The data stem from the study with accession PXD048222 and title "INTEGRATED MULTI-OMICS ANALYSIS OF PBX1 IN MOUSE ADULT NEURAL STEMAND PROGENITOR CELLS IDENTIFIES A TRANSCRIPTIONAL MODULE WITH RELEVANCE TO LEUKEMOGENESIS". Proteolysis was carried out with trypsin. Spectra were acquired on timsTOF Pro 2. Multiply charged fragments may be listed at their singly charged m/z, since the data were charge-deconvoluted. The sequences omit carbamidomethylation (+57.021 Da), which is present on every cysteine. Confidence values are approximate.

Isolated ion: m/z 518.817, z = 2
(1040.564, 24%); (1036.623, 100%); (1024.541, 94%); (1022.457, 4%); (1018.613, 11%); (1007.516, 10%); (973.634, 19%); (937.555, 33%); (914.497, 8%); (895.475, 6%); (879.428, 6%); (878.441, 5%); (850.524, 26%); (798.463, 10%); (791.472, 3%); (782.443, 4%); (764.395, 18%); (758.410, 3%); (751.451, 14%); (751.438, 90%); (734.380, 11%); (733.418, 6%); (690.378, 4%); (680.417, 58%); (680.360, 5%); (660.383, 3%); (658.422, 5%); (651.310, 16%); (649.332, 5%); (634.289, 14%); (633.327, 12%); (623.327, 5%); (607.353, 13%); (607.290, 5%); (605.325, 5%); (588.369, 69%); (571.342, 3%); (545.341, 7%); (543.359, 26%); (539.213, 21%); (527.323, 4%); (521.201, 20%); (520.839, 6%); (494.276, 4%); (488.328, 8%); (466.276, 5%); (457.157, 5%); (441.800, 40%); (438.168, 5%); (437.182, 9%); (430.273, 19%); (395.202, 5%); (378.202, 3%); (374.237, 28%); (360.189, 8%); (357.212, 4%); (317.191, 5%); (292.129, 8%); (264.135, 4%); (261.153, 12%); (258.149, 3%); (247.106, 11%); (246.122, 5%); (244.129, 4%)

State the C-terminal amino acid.
Arginine, i.e. R.

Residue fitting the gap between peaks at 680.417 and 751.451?
Measured gap 71.034 versus residue mass 71.037: a match to alanine (A).

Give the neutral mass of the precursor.
1035.619 Da, which is the difference m/z − 1.00728 multiplied by 2.

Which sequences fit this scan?
VSVAHLLAAR
Reliability: 99%

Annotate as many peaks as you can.
317.19 is y(3); 430.27 is y(4); 543.36 is y(5); 680.42 is y(6); 751.45 is y(7); 850.52 is y(8); 937.56 is y(9); 357.21 is b(4); 494.28 is b(5); 607.35 is b(6); 791.47 is b(8); 466.28 is a(5); 1036.62 is precursor; 395.20 is int. SVAH

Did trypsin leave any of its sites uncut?
None were missed.

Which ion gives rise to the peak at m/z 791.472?
The signal at m/z 791.472 corresponds to b(8), namely the first 8 residues (VSVAHLLA), charge 1+.

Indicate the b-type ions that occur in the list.
b4, b5, b6 and b8.

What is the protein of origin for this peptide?
Protein FAM98A (Fam98a, Q3TJZ6), residues 263 to 272.